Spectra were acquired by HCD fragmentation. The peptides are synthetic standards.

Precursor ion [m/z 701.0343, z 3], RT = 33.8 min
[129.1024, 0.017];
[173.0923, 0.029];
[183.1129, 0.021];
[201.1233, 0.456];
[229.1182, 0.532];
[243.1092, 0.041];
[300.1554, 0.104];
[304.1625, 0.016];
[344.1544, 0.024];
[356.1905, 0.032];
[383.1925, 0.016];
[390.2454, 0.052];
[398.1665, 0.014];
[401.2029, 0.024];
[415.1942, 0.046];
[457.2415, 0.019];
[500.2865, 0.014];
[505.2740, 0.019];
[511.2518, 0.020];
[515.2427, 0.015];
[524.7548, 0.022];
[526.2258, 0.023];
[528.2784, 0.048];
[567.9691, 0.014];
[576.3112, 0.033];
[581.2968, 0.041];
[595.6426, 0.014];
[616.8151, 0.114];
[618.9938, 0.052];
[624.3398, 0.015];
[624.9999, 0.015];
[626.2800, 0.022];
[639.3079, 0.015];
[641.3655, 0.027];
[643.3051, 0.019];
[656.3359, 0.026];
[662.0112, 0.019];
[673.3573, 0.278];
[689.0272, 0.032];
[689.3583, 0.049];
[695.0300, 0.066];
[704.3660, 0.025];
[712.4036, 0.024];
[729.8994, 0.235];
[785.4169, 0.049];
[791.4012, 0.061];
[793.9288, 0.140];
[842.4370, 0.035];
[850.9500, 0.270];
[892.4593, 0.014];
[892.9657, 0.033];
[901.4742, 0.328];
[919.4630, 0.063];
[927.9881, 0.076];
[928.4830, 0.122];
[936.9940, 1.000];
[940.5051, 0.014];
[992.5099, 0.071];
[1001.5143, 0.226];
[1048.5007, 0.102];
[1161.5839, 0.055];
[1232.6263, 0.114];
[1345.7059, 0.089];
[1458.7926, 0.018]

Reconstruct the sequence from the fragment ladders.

The precursor at m/z 701.0343, charge 3+, has a neutral mass of 2100.081 Da.

y-ion ladder, read starting at the C-terminus, from H2O plus a proton (19.018):
y? 390.2454: +371.2276 = a stretch that the mass alone does not identify
y? 505.2740: +115.0286 = D
y? 576.3112: +71.0372 = A
y? 704.3660: +128.0548 = Q
y? 791.4012: +87.0352 = S
y? 919.4630: +128.0618 = Q
y? 1048.5007: +129.0377 = E
y? 1161.5839: +113.0832 = L/I
y? 1232.6263: +71.0424 = A
y? 1345.7059: +113.0796 = L/I
y? 1458.7926: +113.0867 = L/I
The whole peptide (MH+) lies 642.30 above the last y ion, matching a stretch that the mass alone does not identify

b series, reading in from the N-terminus, initial value a proton (1.007):
b2 229.1182: +228.1109 = a gap, perhaps D + L/I, or E + V, or M + P
b3 300.1554: +71.0372 = A
b4 401.2029: +101.0475 = T
b5 515.2427: +114.0398 = N
b6 643.3051: +128.0624 = Q
b? 940.5051: +297.2000 = a stretch that the mass alone does not identify

Partial sequence: {228.1109}ATNQLLALEQSQAD{371.2276}. I and L are not distinguished.

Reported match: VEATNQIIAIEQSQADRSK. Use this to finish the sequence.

228.1109: VE, 228.111 by calculation
371.2276: RSK, 371.228 by calculation
Its calculated mass is 2100.081 Da, and the precursor gives 2100.081.

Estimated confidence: 99%
What each peak is: y1-H2O = 129.1024; int. AT = 173.0923; a2 = 201.1233; b2 = 229.1182; int. NQ = 243.1092; b3 = 300.1554; int. TNQ = 344.1544; int. NQI = 356.1905; b4-H2O = 383.1925; y3 = 390.2454; b4 = 401.2029; int. ATNQ = 415.1942; int. TNQI = 457.2415; y4 = 505.2740; b5 = 515.2427; y9++ = 524.7548; y5 = 576.3112; y10++ = 581.2968; y11++ = 616.8151; y17+++ = 624.9999; b6-NH3 = 626.2800; b6 = 643.3051; y12++ = 673.3573; precursor-H2O+++ = 695.0300; y6 = 704.3660; y13++ = 729.8994; y14-NH3++ = 785.4169; y7 = 791.4012; y14++ = 793.9288; y15-NH3++ = 842.4370; y15++ = 850.9500; y16-NH3++ = 892.9657; y16++ = 901.4742; y8 = 919.4630; y17-H2O++ = 927.9881; y17-NH3++ = 928.4830; y17++ = 936.9940; b9 = 940.5051; y18-H2O++ = 992.5099; y18++ = 1001.5143; y9 = 1048.5007; y10 = 1161.5839; y11 = 1232.6263; y12 = 1345.7059; y13 = 1458.7926